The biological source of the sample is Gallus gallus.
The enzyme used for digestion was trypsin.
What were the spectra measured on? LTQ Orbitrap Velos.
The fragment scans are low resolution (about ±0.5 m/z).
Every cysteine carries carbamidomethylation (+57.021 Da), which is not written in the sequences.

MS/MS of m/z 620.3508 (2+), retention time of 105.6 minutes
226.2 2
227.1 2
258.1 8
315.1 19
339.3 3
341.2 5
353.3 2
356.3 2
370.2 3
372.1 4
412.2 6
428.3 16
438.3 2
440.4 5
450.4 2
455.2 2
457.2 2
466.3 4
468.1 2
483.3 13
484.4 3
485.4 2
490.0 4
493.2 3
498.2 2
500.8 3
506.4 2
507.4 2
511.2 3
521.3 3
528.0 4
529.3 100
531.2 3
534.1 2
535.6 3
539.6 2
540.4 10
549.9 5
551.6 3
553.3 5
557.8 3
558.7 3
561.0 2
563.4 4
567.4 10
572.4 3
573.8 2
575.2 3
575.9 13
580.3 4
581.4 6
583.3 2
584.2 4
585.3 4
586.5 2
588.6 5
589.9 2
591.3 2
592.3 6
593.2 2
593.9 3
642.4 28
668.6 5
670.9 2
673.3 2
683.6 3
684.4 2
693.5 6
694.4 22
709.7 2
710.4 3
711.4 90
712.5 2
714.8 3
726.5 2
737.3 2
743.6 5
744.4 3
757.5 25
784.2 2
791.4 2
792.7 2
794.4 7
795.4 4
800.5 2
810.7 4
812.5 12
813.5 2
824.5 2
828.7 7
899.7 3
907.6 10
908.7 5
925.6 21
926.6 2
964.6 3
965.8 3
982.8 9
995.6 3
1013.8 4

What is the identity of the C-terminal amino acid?
A (alanine).

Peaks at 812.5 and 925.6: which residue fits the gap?
They sit 113.1 apart, and that matches leucine or isoleucine (L/I) (residue mass 113.1).

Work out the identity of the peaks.
258.1 y3, 315.1 y4, 428.3 y5, 529.3 y6, 642.4 y7, 757.5 y8, 341.2 b3, 412.2 b4, 483.3 b5, 711.4 b7, 812.5 b8, 925.6 b9, 995.6 y11-18, 466.3 b5-17, 581.4 b6-17, 694.4 b7-17, 794.4 b8-18, 907.6 b9-18, 964.6 b10-18, 484.4 b5 isotope, 712.5 b7 isotope, 813.5 b8 isotope, 908.7 b9-18 isotope, 926.6 b9 isotope

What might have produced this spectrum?
LINAADLTLGPAA
Probability correct: 0.99

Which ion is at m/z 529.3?
The signal at m/z 529.3 is annotated y6: the last 6 residues (TLGPAA), charge 1+.

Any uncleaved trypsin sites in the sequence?
The peptide contains none.

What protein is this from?
Zona pellucida sperm-binding protein 3 (ZP3, P79762), residues 77 to 89.

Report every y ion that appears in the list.
y3, y4, y5, y6, y7 and y8.